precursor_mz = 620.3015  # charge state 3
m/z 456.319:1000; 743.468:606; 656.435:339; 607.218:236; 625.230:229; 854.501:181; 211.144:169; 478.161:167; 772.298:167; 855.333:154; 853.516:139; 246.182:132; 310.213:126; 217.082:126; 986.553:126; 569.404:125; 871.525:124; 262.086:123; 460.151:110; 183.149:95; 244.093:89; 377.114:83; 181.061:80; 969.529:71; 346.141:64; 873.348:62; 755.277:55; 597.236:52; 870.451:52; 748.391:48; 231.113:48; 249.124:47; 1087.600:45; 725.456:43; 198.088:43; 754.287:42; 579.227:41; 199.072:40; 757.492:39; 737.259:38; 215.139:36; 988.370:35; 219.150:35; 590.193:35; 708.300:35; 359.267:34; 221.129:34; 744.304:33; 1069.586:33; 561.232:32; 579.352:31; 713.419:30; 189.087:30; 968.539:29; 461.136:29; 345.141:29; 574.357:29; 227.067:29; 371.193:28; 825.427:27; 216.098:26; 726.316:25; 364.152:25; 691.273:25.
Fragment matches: 183.149 (int IP-28), 189.087 (int DT-28), 198.088 (b2-64), 199.072 (int DT-18), 211.144 (int IP), 216.098 (int QS), 217.082 (int DT), 221.129 (int TF-28), 231.113 (int TF-18), 244.093 (int DQ), 246.182 (y2), 249.124 (int TF), 262.086 (b2), 310.213 (int PLV), 345.141 (int TDQ), 346.141 (int DTF-18), 359.267 (y3), 364.152 (int DTF), 377.114 (b3), 456.319 (y4), 460.151 (b4-18), 461.136 (b4-17), 478.161 (b4), 561.232 (b5-64), 569.404 (y5), 597.236 (a5), 607.218 (b5-18), 625.230 (b5), 656.435 (y6), 708.300 (b6-64), 725.456 (y7-18), 743.468 (y7), 744.304 (a6), 754.287 (b6-18), 755.277 (b6-17), 772.298 (b6), 853.516 (y8-18), 854.501 (y8-17), 855.333 (b7-18), 871.525 (y8), 873.348 (b7), 968.539 (y9-18), 969.529 (y9-17), 986.553 (y9), 988.370 (b8), 1069.586 (y10-18), 1087.600 (y10)
Suggested sequence: NM[+15.9949]DTFFTDQSSIPLVK, 0.99
Modified residues: oxidation on M2; Error: +0.4 ppm; Share of listed intensity explained: 90%; Bonds covered: 13 of 15; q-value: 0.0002; Protein's organism: Saccharomyces cerevisiae; Neutral mass: 1857.883 Da

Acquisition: Species of origin: Saccharomyces cerevisiae. Conditions of this sample: material: affinity pull-down eluate. Enzyme used for proteolysis: trypsin. The experiment used Orbitrap Fusion Lumos as its mass spectrometer. The peak lists were processed by MaxQuant, which moves fragments of known charge to their 1+ m/z.